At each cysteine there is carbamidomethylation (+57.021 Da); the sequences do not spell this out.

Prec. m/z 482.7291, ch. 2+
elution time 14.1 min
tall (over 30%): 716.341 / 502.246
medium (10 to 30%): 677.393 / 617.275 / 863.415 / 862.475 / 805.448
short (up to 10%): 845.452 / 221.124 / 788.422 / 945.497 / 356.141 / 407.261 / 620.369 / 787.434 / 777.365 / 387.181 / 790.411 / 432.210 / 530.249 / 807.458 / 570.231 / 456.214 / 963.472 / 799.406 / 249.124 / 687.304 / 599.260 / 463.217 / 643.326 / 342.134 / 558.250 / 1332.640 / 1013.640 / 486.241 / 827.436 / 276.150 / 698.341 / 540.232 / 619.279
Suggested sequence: TFVDPEEK (prob. 0.99)
Mods: none; Chemical formula: C43H65N9O16; Calculated mass: 963.4549 Da; Error: -11.7 ppm; Share of listed intensity explained: 64%; Backbone bonds with an ion: 5 of 7; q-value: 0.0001; From protein: Amino acid permease/ SLC12A domain-containing protein (PDIGIT_LOCUS15159, A0A9W4XSH6); Protein's organism: Periconia digitata; Observed mass: 963.444 Da; Residues the ladder does not order: P5-E6, E7-K8
Peak labels: 249.124 (b2), 276.150 (y2), 356.141 (internal PEE), 387.181 (y3-H2O), 432.210 (y7++), 463.217 (b4), 502.246 (y4), 599.260 (y5-H2O), 617.275 (y5), 698.341 (y6-H2O), 716.341 (y6), 863.415 (y7)
Likely also present: TGQGNVFIK (2+), giving 407.261 (y3), 677.393 (y6), 805.448 (y7), 862.475 (y8)

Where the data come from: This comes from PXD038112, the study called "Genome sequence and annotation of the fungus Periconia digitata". The sample under study is from Periconia digitata. Sample details: strain: Y3 (CNCM I-4278); material: mycelium. Digestion enzyme: trypsin. Acquired on timsTOF Pro.